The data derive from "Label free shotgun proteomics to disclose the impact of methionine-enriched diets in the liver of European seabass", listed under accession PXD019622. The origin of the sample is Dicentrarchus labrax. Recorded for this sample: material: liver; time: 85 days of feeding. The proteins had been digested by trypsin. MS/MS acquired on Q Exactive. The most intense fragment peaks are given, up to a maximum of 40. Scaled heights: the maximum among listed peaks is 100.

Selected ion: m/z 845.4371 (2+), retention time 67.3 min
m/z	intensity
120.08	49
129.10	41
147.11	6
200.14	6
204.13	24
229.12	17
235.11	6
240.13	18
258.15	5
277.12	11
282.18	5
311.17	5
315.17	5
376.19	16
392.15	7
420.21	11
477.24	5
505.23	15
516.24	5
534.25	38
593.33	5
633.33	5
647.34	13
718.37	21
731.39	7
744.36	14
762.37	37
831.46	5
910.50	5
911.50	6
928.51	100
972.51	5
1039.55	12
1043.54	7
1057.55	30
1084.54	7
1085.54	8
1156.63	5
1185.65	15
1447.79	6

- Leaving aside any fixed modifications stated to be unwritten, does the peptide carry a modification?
  None to report.

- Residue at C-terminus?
  That is lysine (K).

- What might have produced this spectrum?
  1. IDFEKEPIAINSEGK: very high

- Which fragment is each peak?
  928.51: y9
120.08: imm F
129.10: y1-18
534.25: y5
762.37: b6
1057.55: y10
204.13: y2
718.37: y7
240.13: int. EK-18
229.12: b2
376.19: b3
505.23: b4
1185.65: y11
744.36: b6-18
647.34: y6
1039.55: y10-18
277.12: int. FE
420.21: y4
1043.54: b9
392.15: int. DFE
731.39: y13^2+
147.11: y1
315.17: y3-18
282.18: int. PIA
593.33: y11^2+
972.51: b8
633.33: b5
477.24: a4
516.24: y5-18
910.50: y9-18
258.15: int. EK
831.46: y8
1156.63: b10

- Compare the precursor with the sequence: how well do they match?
  The computed m/z is 845.4383; the error is therefore -1.5 ppm.

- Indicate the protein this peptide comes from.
  Cytoplasmic aconitate hydratase (A0A8C4E7S4), residues 584 to 598; number of other genes with the same peptide: 3.